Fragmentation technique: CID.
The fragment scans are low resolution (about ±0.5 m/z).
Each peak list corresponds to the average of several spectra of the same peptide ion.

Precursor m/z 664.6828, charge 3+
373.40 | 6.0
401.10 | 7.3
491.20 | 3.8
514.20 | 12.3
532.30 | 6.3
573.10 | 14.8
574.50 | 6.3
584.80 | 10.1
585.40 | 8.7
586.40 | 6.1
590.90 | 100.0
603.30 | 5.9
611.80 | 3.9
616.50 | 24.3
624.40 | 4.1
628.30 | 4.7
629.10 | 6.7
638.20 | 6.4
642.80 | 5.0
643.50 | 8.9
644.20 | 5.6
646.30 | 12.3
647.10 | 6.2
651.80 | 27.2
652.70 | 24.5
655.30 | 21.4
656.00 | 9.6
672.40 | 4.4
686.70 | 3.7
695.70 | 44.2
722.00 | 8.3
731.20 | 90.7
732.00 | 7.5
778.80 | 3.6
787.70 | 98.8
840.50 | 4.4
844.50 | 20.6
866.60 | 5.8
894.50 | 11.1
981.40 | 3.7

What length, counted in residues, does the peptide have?
18 residues.

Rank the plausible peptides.
FGTILASASYDGHVIVWR
Match probability: 0.99

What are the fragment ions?
y7 = 866.60; y8 +D = 981.40; y10²⁺ +SY = 616.50; y12²⁺ +SA = 695.70; y13²⁺ +A = 731.20; y14²⁺ +L = 787.70; y16²⁺ +TI = 894.50; b5 = 532.30; b6 +A = 603.30; y5-NH3 = 655.30; y13-H2O²⁺ = 722.00; y16-H2O³⁺ = 590.90; b5-H2O = 514.20; b6-H2O = 585.40; y9²⁺ or y4 = 573.10; y11²⁺ or b13-H2O²⁺ = 651.80

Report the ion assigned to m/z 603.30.
The peak at m/z 603.30 is assigned to b6, which represents the first 6 residues (FGTILA), charge 1+.

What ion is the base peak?
Assignment for m/z 590.90: y16-H2O³⁺, i.e. the last 16 residues (TILASASYDGHVIVWR), charge 3+ after loss of water.

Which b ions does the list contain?
b5 and b6.